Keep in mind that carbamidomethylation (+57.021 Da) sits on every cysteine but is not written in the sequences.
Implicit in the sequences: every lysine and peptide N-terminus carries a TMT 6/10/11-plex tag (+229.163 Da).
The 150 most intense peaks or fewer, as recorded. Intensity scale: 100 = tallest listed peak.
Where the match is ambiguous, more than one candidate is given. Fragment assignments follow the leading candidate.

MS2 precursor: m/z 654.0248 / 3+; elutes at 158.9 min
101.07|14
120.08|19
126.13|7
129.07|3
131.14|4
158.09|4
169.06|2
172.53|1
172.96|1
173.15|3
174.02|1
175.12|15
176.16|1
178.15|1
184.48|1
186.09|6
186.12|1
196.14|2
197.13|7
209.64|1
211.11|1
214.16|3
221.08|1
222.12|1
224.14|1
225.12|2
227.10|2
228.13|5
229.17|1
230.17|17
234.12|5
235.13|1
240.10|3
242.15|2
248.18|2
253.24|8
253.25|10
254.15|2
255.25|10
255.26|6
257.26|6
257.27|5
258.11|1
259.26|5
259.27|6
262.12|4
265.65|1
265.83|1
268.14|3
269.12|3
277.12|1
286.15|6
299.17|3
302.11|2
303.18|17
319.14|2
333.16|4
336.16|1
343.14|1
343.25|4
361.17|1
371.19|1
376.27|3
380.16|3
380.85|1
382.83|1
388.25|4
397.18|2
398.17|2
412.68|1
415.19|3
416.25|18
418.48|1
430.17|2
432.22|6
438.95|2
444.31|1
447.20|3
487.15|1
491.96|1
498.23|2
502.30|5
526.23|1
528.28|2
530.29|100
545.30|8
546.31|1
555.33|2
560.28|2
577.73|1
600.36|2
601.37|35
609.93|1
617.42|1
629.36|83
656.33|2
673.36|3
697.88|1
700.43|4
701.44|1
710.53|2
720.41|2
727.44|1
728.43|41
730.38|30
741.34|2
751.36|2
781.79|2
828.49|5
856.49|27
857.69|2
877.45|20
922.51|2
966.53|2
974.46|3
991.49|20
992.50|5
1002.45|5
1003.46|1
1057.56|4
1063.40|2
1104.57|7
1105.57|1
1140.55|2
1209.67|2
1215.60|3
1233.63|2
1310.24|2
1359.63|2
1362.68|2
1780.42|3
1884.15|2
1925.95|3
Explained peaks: 530.29 (b2), 629.36 (b3), 728.43 (b4), 601.37 (a3), 730.38 (y6), 856.49 (b5), 877.45 (y7), 991.49 (y8), 120.08 (imm. F), 416.25 (b1), 230.17 (tag ion), 303.18 (y2), 175.12 (y1), 101.07 (imm. Q), 545.30 (y4), 1104.57 (y9), 126.13 (tag reporter), 186.09 (internal-GQ), 432.22 (y3), 286.15 (y2-NH3), 502.30 (a2), 234.12 (internal-NF-CO), 228.13 (internal-VQ), 828.49 (a5), 992.50 (y8 13C), 131.14 (tag reporter), 333.16 (internal-FGQ), 700.43 (a4), 388.25 (a1), 262.12 (internal-NF), 158.09 (y1-NH3), 415.19 (y3-NH3), 214.16 (internal-QI-CO), 673.36 (y5), 447.20 (internal-NFGQ), 299.17 (internal-GQI), 240.10 (internal-EQ-H2O), 974.46 (y8-NH3), 319.14 (internal-NFG), 656.33 (y5-NH3), 528.28 (y4-NH3), 242.15 (internal-QI), 371.19 (internal-QIE), 258.11 (internal-EQ), 701.44 (a4 13C), 235.13 (internal-NF-CO 13C), 546.31 (y4 13C), 1105.57 (y9 13C)
Best hit: WNVVQINFGQIEQR, confident
Chemical formula: C86[13C]4H139N24[15N]O24; Theoretical neutral mass: 1959.0529 Da; Error: -0.2 ppm; Intensity explained: 74%; Cleavages seen: 13 of 13; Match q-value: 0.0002; From protein: Uncharacterized protein (MGAL_10B050894, A0A8B6H2S7); Measured neutral mass: 1959.053 Da; Order not shown by the fragments: none

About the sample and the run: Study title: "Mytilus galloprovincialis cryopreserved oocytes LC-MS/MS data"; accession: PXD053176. The sample was sourced from Mytilus galloprovincialis. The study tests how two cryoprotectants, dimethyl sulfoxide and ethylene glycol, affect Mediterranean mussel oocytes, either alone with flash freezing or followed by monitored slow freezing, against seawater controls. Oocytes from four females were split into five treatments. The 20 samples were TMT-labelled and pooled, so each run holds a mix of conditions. Recorded for this sample: material: oocytes; multiplexed conditions: seawater control, DMSO 1.5 M, ethylene glycol 1.5 M, each cryoprotectant with flash freezing or monitored slow freezing; fraction: 7. Protein digestion was performed with trypsin. MS instrument: LTQ Orbitrap Elite.